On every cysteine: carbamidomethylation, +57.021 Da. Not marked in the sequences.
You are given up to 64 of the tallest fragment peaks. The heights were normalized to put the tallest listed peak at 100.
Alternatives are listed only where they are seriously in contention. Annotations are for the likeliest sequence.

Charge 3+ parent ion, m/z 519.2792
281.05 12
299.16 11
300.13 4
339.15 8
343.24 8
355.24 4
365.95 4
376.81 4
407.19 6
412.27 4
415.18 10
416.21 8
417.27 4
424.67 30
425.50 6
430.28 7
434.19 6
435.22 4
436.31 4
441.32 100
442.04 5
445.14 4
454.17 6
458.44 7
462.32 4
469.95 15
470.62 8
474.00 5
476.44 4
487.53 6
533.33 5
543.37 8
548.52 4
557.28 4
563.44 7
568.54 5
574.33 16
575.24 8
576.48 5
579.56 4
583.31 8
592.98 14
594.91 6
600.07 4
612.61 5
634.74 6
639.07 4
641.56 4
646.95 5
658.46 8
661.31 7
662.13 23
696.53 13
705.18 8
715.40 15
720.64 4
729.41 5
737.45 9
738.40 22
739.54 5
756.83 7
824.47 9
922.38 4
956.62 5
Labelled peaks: 430.28 [y4], 658.46 [y6], 715.40 [y7], 415.18 [y8²⁺], 956.62 [y9], 543.37 [y10²⁺], 592.98 [y11²⁺], 662.13 [b12²⁺], 469.95 [y9-H2O²⁺], 824.47 [b7-NH3], 696.53 [b13-H2O²⁺ or y13-NH3²⁺]
First choice: FSHVEKLGNNPVSK
Certainty: very high
Formula: C69H110N20O21; Monoisotopic mass: 1554.8154 Da; Precursor error: +0.2 ppm; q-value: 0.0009; Protein match: Apolipoprotein B-100 (APOB, P04114); Species: Homo sapiens

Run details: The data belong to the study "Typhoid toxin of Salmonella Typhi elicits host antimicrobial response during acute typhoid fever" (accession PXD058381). The sample is from Homo sapiens. The digesting enzyme was trypsin. For these measurements the instrument was LTQ Orbitrap Elite and fragmentation was done by CID. The fragment scans are low resolution (about ±0.5 m/z).